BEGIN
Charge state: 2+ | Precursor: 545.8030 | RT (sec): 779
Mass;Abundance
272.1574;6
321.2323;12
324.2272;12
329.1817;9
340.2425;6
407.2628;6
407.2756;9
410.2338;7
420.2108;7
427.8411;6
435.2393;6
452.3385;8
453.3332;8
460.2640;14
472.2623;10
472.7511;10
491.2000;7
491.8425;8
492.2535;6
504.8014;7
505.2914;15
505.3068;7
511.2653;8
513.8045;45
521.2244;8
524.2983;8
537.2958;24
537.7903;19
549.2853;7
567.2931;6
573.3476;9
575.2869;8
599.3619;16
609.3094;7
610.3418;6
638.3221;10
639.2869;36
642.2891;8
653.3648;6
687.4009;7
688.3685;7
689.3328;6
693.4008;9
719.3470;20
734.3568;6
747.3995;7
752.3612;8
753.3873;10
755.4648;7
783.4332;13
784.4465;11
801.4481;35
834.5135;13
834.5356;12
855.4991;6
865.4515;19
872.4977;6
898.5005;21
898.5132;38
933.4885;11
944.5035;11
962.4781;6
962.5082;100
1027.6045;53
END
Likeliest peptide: KPLIM(+15.99)M(+15.99)TPK
Reliability: 0.98
PTMs: oxidation on M5 and oxidation on M6
Formula: C48H87N11O13S2
Precursor mass error: -1.1 ppm
Intensity explained: 44%
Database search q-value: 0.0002
From protein: 2-oxoglutarate dehydrogenase E1 component (sucA, Q57AX5)
Organism: Brucella abortus
Measured neutral mass: 1089.591 Da
Matched peaks:
- y_4, 492.2535
- y_5 +M(+15.99), 639.2869
- y_6 +I, 752.3612
- y_7 +L, 865.4515
- y_8 +P, 962.5082
- b_5, 599.3619
- b_8 +M(+15.99)TP, 944.5035
- b_8^2+, 472.7511
- y_5-CH4SO, 575.2869
- y_6-CH4SO, 688.3685
- y_6-H2O, 734.3568
- y_8-CH4SO, 898.5132
- b_3-H2O, 321.2323
- p-CH4SO^2+, 513.8045
- p-NH3^2+, 537.2958
- internal PLI, 324.2272
- internal PLIM(+15.99)M(+15.99)T, 719.3470

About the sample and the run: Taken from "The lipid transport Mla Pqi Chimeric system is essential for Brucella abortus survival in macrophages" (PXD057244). Species of origin: Brucella abortus. The sample: material: cell lysate; extract: Strep-tag affinity pull-down of MpcA (MagStrep XT beads). The digest was prepared with trypsin. Instrument: timsTOF Pro.